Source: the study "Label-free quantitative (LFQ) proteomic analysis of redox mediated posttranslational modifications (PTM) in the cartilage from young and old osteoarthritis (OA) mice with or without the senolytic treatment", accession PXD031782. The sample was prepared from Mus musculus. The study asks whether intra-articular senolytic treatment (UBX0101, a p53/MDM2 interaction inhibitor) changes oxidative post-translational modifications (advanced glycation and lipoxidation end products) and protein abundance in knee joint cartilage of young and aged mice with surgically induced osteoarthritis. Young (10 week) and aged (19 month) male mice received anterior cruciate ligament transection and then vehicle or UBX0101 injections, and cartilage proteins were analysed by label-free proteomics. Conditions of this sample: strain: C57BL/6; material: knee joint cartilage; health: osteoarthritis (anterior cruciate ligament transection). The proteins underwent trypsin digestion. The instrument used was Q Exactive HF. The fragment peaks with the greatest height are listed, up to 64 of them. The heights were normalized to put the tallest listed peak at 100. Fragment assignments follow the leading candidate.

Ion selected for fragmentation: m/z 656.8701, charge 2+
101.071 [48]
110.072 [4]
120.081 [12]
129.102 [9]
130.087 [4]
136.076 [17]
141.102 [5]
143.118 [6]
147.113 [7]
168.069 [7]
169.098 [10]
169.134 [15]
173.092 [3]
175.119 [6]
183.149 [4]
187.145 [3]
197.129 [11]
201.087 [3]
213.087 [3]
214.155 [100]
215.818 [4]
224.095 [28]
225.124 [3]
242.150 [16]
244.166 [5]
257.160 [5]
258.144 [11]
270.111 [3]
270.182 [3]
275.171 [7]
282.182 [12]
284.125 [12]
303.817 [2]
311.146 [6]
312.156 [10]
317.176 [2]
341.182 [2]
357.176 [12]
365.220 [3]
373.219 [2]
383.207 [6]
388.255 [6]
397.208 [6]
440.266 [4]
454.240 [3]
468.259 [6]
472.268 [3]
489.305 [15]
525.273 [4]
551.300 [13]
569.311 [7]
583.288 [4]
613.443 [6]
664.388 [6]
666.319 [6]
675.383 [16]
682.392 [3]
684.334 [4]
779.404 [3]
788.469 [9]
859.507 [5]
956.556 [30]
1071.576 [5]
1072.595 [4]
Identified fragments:
a1+ 101.07
y1-H2O+ 129.10
y1-NH3+ 130.09
int. PA-CO 141.10
y1+ 147.11
int. PA 169.10
int. DP 213.09
a2+ 214.16
b2+ 242.15
y2-H2O+ 257.16
y2-NH3+ 258.14
y2+ 275.17
int. PAL 282.18
int. DPA 284.13
b3+ 357.18
y3+ 388.26
int. LDPA 397.21
int. PALW 468.26
y4+ 489.31
b5+ 525.27
int. PALWT 569.31
y5+ 675.38
int. PALWTI 682.39
y6+ 788.47
y7+ 859.51
y8+ 956.56
y9+ 1071.58
Best candidate: (+57.02)-ALDPALWTIQK 65%